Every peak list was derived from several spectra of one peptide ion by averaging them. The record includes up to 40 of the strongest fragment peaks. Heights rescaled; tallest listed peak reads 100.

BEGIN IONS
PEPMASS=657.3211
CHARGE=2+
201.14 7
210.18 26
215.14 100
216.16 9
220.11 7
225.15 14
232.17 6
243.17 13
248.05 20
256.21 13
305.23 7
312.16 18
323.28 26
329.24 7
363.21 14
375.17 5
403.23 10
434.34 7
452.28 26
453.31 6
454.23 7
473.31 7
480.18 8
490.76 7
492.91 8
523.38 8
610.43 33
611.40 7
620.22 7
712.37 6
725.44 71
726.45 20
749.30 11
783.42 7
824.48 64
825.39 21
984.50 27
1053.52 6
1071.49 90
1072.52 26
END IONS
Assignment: EISC(cam)VDSAEL(+6)GK
Assignment confidence: secure
Modifications: carbamidomethylation on C4 and a heavy SILAC label on L10; Formula: C47[13C]6H90N14O22S; Calculated mass: 1312.6276 Da; Protein match: Phosphoglucosamine mutase (glmM, P31120); Protein positions: 136-147; Taxon: Escherichia coli
Peaks accounted for: a2 215.14, b2-H2O 225.15, b2 243.17, y3-H2O 305.23, b3-H2O 312.16, y3 323.28, y7^2+ 363.21, y4-H2O 434.34, y4 452.28, y4 isotope 453.31, y9^2+ 492.91, y5 523.38, y6 610.43, y6 isotope 611.40, y7 725.44, y7 isotope 726.45, y8 824.48, y8 isotope 825.39, y9 984.50, y10-H2O 1053.52, y10 1071.49, y10 isotope 1072.52

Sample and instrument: The sample derives from Escherichia coli. Fragmentation by HCD. MS2 resolution: low (0.5 m/z tolerance).